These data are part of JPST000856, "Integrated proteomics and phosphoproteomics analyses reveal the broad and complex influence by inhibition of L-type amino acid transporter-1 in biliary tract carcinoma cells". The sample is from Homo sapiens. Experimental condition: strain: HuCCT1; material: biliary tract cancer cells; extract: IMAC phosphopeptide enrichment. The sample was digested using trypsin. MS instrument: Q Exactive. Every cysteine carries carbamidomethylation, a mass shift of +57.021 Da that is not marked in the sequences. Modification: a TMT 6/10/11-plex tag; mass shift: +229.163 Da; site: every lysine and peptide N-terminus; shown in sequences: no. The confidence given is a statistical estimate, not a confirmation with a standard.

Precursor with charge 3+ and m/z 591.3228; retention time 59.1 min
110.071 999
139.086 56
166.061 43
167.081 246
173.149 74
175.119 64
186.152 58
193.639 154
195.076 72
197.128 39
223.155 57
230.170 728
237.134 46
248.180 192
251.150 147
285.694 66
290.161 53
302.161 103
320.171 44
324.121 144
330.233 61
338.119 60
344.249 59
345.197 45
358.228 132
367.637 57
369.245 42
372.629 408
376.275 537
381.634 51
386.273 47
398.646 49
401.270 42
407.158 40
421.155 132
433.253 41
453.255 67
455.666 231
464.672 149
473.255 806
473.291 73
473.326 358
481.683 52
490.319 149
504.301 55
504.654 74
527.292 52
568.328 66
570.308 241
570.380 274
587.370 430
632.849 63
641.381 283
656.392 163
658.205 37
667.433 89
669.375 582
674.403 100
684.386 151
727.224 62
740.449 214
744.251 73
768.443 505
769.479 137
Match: QDPVVHLS[+79.9663]PNK
Estimated probability: 99%
Other contenders: none in contention
Mods: phosphorylation on S8
Elemental formula: C70[13C]8H129N18[15N]2O24P
Monoisotopic mass: 1770.9435 Da
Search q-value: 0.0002
Species: Homo sapiens
Fragment ions:
- 376.275: y1
- 490.319: y2
- 587.370: y3
- 358.228: b1
- 473.255: b2
- 570.308: b3
- 669.375: b4
- 768.443: b5
- 453.255: b6^2
- 473.291: y2-17
- 656.392: y4-98
- 769.479: y5-98
- 330.233: a1
- 641.381: a4
- 740.449: a5
- 197.128: internal PV
- 223.155: internal HL-28
- 237.134: internal VH
- 251.150: internal HL
- 433.253: internal PVVH
- 110.071: Imm-H
- 230.170: tag ion